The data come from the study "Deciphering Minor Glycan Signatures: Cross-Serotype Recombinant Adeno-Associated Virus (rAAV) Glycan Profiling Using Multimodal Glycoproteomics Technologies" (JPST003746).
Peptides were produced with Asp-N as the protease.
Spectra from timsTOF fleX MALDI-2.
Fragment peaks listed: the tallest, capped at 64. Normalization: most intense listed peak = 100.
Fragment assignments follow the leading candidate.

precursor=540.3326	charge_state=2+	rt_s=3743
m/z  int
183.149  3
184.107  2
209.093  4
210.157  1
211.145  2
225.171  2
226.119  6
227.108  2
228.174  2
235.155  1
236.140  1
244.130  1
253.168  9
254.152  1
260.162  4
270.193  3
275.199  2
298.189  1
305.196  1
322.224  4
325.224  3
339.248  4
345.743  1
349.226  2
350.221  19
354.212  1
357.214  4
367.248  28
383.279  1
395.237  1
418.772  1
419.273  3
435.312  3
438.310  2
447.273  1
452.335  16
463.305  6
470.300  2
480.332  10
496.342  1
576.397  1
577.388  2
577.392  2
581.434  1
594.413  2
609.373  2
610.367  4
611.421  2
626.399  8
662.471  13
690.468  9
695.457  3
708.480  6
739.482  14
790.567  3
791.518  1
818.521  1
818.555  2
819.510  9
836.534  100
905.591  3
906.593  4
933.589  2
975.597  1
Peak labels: y2 (260.162), y3 (357.214), y4 (470.300), y5 (626.399), y6 (739.482), y7 (836.534), y7(2+) (418.772), b2 (244.130), b5 (610.367), b8 (933.589), y5-NH3 (609.373), y7-NH3 (819.510), b2-H2O (226.119), a8 (905.591), int(PL-CO) (183.149), int(PL) (211.145), int(LR) (270.193), int(PLR) (367.248), int(LRL) (383.279), int(PLRL) (480.332), int(PLRLPL) (690.468)
Best match: DKPLRLPLQ (confidence 99%)
Formula: C49H86N14O13; Calculated mass: 1078.6499 Da; Bonds covered: 7 of 8; Order not shown by the fragments: D1-K2